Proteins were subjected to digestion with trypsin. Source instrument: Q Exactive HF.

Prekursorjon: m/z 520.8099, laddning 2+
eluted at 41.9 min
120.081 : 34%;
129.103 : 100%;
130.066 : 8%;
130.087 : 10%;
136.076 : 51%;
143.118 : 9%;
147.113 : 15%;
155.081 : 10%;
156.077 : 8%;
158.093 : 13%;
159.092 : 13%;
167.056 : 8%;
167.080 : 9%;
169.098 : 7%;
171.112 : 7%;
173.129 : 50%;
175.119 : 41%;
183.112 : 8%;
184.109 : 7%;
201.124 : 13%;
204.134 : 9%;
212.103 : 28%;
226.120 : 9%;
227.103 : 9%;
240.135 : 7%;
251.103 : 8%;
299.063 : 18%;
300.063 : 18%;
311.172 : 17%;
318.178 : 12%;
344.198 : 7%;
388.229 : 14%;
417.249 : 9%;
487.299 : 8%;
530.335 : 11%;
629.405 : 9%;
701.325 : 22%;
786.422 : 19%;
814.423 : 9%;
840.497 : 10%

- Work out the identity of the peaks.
  147.113 (y1) | 204.134 (y2) | 318.178 (y3) | 417.249 (y4) | 530.335 (y5) | 629.405 (y6) | 840.497 (y8) | 201.124 (b2) | 129.103 (y1-H2O) | 130.087 (y1-NH3) | 183.112 (b2-H2O) | 173.129 (a2) | 311.172 (int VPN)

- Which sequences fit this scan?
  TVPNVLVNGK (confidence 99%)